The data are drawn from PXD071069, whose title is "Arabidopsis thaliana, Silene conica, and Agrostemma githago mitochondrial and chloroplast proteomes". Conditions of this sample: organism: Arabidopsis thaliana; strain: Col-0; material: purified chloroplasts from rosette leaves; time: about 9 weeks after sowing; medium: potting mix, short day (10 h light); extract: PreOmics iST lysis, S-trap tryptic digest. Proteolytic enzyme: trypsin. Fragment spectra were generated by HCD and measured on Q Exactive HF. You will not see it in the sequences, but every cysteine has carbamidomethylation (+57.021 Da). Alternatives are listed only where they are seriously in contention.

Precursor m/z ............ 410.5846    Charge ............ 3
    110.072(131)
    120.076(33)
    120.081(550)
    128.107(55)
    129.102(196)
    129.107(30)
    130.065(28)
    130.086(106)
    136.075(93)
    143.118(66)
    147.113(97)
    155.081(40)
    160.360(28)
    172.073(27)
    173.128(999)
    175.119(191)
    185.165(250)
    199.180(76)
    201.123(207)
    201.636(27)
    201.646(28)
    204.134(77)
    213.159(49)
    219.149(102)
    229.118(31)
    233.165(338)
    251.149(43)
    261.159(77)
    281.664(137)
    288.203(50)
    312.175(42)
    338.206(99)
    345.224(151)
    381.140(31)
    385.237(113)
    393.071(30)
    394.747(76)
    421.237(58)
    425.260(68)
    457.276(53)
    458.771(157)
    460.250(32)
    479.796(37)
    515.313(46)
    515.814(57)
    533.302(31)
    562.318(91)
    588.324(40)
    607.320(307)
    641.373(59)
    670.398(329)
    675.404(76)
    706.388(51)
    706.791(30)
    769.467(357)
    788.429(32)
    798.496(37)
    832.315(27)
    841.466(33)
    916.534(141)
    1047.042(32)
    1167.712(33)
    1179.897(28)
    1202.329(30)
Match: SILFVGRPGVGK [99%]
Modifications: none
Share of listed intensity explained: 56%
Backbone bonds with an ion: 7 of 11
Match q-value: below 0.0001
Peak identities:
    110.072(131) (?)
    120.076(33) (?)
    120.081(550) (F immonium)
    128.107(55) (?)
    129.102(196) (y1-18)
    129.107(30) (?)
    130.065(28) (?)
    130.086(106) (y1-17)
    136.075(93) (?)
    143.118(66) (?)
    147.113(97) (y1)
    155.081(40) (int. PG)
    160.360(28) (?)
    172.073(27) (?)
    173.128(999) (a2)
    175.119(191) (?)
    185.165(250) (?)
    199.180(76) (?)
    201.123(207) (b2)
    201.636(27) (?)
    201.646(28) (?)
    204.134(77) (y2)
    213.159(49) (?)
    219.149(102) (?)
    229.118(31) (?)
    233.165(338) (int. LF-28)
    251.149(43) (?)
    261.159(77) (int. LF)
    281.664(137) (?)
    288.203(50) (?)
    312.175(42) (?)
    338.206(99) (?)
    345.224(151) (?)
    381.140(31) (?)
    385.237(113) (y8(2+))
    393.071(30) (?)
    394.747(76) (?)
    421.237(58) (?)
    425.260(68) (?)
    457.276(53) (y5)
    458.771(157) (y9(2+))
    460.250(32) (?)
    479.796(37) (?)
    515.313(46) (y10(2+))
    515.814(57) (y10(2+)+i)
    533.302(31) (?)
    562.318(91) (?)
    588.324(40) (?)
    607.320(307) (?)
    641.373(59) (?)
    670.398(329) (y7)
    675.404(76) (?)
    706.388(51) (?)
    706.791(30) (?)
    769.467(357) (y8)
    788.429(32) (?)
    798.496(37) (?)
    832.315(27) (?)
    841.466(33) (?)
    916.534(141) (y9)
    1047.042(32) (?)
    1167.712(33) (?)
    1179.897(28) (?)
    1202.329(30) (?)